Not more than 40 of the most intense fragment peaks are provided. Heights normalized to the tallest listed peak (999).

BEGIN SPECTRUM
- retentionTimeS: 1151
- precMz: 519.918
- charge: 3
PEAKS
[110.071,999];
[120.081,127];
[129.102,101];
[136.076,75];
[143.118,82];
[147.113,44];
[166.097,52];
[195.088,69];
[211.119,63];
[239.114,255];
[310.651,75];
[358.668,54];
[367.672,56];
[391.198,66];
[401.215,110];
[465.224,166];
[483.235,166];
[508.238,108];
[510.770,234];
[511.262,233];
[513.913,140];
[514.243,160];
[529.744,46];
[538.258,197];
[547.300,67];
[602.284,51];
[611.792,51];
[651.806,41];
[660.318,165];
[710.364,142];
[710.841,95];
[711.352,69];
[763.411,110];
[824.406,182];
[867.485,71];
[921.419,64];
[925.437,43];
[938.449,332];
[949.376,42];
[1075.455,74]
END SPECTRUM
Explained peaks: 391.198 (y3+), 547.300 (y4+), 710.364 (y5+), 824.406 (y6+), 938.449 (y7+), 538.258 (y8++), 611.792 (y9++), 660.318 (y10++), 710.841 (y11++), 239.114 (b2+), 483.235 (b4+), 310.651 (b5++), 367.672 (b6++), 921.419 (y7-NH3+), 529.744 (y8-NH3++), 651.806 (y10-NH3++), 465.224 (b4-H2O+), 602.284 (b5-H2O+), 358.668 (b6-H2O++), 211.119 (a2+), 513.913 (prec-H2O+++), 514.243 (prec-NH3+++), 110.071 (imm H), 120.081 (imm F), 136.076 (imm Y)
Possible peptides:
1. HTPFHNNYRPQF: 99%
Calculated mass: 1556.7273 Da; Backbone bonds with an ion: 9 of 11; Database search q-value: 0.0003; Protein match: Elongation factor Tu (tuf, F0RA37); Taxon: Cellulophaga lytica; Measured neutral mass: 1556.732 Da

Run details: Species in the dataset: Cellulophaga lytica and Pseudosulfitobacter pseudonitzschiae. The protease used was trypsin. Measured on Orbitrap Exploris 480 (HCD).